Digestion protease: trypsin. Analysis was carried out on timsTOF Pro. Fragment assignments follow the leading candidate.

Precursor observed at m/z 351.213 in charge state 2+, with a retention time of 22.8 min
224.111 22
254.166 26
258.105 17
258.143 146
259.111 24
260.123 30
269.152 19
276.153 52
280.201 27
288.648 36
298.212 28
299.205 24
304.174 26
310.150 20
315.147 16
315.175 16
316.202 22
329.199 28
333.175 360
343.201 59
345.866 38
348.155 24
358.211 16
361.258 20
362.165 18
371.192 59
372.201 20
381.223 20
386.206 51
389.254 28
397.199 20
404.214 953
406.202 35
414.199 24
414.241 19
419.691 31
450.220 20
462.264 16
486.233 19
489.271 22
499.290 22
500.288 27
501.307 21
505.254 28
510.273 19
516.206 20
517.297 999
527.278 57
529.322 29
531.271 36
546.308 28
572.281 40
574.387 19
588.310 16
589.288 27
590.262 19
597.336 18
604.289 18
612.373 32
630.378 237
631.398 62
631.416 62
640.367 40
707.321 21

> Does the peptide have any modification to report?
Nope.

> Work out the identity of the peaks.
{"258.143": "y2-H2O", "276.153": "y2", "280.201": "b3-H2O", "298.212": "b3", "333.175": "y3", "371.192": "int(IAGE)", "386.206": "y4-H2O", "404.214": "y4", "499.290": "y5-H2O", "517.297": "y5", "612.373": "y6-H2O", "630.378": "y6"}

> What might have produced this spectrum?
1) ALIAGEK, probability 98%

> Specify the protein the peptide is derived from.
Uncharacterized protein (FSA04_00395, A0A5C6LIX9), residues 87 to 93 (shared; other genes: 3).

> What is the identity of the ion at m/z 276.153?
The identity of the m/z 276.153 peak is y2: the last 2 residues (EK), charge 1+.

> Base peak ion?
The annotation at m/z 517.297 is y5, which stands for the last 5 residues (IAGEK), charge 1+.